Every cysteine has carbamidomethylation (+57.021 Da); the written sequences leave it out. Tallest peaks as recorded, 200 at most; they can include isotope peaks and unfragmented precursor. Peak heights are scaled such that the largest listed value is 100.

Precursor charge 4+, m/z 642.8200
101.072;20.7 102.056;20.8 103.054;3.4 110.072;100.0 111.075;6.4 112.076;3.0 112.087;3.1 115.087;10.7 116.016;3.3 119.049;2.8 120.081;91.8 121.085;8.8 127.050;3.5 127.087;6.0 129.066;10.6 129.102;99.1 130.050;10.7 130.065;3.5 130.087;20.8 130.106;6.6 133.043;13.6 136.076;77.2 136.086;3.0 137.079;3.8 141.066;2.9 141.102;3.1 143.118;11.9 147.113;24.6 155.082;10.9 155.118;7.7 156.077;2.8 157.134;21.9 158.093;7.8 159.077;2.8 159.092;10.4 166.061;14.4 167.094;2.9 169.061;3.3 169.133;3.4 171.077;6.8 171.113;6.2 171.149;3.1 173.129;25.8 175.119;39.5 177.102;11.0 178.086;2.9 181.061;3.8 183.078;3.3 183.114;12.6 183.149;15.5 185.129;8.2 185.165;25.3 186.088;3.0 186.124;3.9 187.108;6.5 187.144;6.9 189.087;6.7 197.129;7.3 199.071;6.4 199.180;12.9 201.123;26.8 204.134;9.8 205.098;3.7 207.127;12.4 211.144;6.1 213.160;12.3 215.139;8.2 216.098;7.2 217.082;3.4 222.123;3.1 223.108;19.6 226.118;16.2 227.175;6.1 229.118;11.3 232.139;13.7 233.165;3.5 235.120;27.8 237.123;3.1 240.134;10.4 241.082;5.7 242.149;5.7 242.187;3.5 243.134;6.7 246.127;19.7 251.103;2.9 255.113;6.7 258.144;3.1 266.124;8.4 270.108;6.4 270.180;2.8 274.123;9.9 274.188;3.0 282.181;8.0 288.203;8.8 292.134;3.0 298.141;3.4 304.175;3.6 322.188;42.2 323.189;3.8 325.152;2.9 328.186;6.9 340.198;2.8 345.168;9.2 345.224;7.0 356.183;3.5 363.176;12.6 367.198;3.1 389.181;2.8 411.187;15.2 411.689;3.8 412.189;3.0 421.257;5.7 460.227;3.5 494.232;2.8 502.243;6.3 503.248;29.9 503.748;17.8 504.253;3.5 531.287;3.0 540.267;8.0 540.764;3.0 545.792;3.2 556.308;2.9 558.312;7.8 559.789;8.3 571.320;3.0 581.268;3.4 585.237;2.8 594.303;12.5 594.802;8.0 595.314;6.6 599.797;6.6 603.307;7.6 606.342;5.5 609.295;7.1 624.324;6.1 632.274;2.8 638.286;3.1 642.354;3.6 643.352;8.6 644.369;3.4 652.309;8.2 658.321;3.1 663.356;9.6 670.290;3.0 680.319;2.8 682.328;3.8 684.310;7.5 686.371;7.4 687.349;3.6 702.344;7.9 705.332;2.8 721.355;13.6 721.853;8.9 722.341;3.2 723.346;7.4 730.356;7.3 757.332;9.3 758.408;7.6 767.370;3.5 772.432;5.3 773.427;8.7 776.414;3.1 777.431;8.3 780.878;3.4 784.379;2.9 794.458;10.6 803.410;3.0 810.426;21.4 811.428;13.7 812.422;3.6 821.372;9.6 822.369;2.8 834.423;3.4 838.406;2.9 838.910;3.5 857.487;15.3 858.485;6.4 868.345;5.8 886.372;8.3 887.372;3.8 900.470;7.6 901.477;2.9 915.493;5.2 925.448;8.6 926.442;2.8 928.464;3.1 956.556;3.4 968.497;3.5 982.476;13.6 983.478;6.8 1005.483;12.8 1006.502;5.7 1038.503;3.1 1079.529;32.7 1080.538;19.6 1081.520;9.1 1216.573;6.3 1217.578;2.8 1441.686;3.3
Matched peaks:
| m/z | ion |
|---|---|
| 175.12 | y1 +R |
| 274.19 | y2 +V |
| 345.22 | y3 +A |
| 606.34 | y5 +NF |
| 663.36 | y6 +G |
| 810.43 | y7 +F |
| 925.45 | y8 +D |
| 982.48 | y9 +G |
| 1079.53 | y10 +P |
| 540.27 | y10²⁺ |
| 1216.57 | y11 +H |
| 1441.69 | y13 +PQ |
| 721.36 | y13²⁺ |
| 838.41 | y15²⁺ +PH |
| 235.12 | b2 +PH |
| 723.35 | b6 |
| 158.09 | y1-NH3 |
| 599.80 | y11-H2O²⁺ |
| 780.88 | y14-H2O²⁺ |
| 705.33 | b6-H2O |
| 389.18 | b7-NH3²⁺ |
| 207.13 | a2 |
| 270.11 | int(PGD) |
| 282.18 | int(PLA) |
| 363.18 | int(HPQ) |
| 460.23 | int(PHPQ) |
| 101.07 | imm(Q) |
| 110.07 | imm(H) |
| 112.09 | imm(R-NH3) |
| 120.08 | imm(F) |
| 136.08 | imm(Y) |
| 111.08 | imm(H) 13C |
| 121.09 | imm(F) 13C |
| 137.08 | imm(Y) 13C |
| 540.76 | y10²⁺ 13C |
| 721.85 | y13²⁺ 13C |
| 811.43 | y7 13C |
| 838.91 | y15²⁺ 13C |
| 983.48 | y9 13C |
| 1080.54 | y10 13C |
| 1217.58 | y11 13C |
Top hit: PHYN(+0.98)PLAVPHPQHPGDFGNFAVR
Match confidence: near certain, 98%
Mass error: +2.0 ppm; Explained intensity: 33%; Bond coverage: 14 of 22; Protein's organism: Homo sapiens

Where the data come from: The sample analysed here came from Homo sapiens. Recorded for this sample: material: fibroblast cells; treatment: interleukin 1-beta; extract: nuclear protein fraction; method: data-dependent LC-MS/MS, Q Exactive, label-free. The peptide ions were fragmented by HCD.